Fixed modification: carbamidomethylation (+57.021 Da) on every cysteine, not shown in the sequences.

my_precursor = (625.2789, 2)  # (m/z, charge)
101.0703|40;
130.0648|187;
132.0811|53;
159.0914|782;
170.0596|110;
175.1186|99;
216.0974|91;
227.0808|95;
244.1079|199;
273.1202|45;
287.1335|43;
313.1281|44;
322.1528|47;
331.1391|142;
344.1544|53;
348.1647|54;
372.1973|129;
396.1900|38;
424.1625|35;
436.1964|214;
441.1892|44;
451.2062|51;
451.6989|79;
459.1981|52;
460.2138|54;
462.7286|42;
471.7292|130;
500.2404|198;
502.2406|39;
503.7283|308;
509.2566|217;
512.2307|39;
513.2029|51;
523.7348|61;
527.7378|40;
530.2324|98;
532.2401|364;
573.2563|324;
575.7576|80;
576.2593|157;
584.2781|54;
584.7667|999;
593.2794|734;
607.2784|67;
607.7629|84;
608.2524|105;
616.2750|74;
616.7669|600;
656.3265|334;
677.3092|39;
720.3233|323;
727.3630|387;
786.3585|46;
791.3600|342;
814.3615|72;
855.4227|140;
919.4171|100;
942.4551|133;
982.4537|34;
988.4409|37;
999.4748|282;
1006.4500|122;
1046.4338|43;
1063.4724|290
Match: WGSQAFHNM[Oxidation]R (0.99)
Modifications: oxidation on M9 | Elemental formula: C54H76N18O15S | Error: -2.1 ppm | Explained intensity: 76% | Backbone bonds with an ion: 9 of 9 | Residues whose order the peaks leave open: none
Matched peaks: imm(Q) = 101.0703, imm(W) = 159.0914, y1 = 175.1186, int(SQ) = 216.0974, b2 = 244.1079, int(GSQ) = 273.1202, int(SQA) = 287.1335, b3-H2O = 313.1281, y2 = 322.1528, b3 = 331.1391, int(GSQA) = 344.1544, y3-CH4SO = 372.1973, y3 = 436.1964, b4-H2O = 441.1892, y7-NH3++ = 451.6989, b4 = 459.1981, y7++ = 460.2138, y8-CH4SO++ = 471.7292, y9-CH4SO++ = 500.2404, a5 = 502.2406, y8++ = 503.7283, y4-CH4SO = 509.2566, b5-NH3 = 513.2029, b5 = 530.2324, y9++ = 532.2401, y4 = 573.2563, p-CH4SO++ = 593.2794, p-H2O++ = 616.2750, p-NH3++ = 616.7669, y5-CH4SO = 656.3265, b6 = 677.3092, y5 = 720.3233, y6-CH4SO = 727.3630, y6 = 791.3600, b7 = 814.3615, y7-CH4SO = 855.4227, y7 = 919.4171, y8-CH4SO = 942.4551, y8-H2O = 988.4409, y9-CH4SO = 999.4748, y8 = 1006.4500, y9 = 1063.4724

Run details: Sampled organism(s): Homo sapiens. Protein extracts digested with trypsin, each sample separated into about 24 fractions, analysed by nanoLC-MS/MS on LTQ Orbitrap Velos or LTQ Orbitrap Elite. The proteins underwent trypsin digestion. Fragmentation was done with HCD.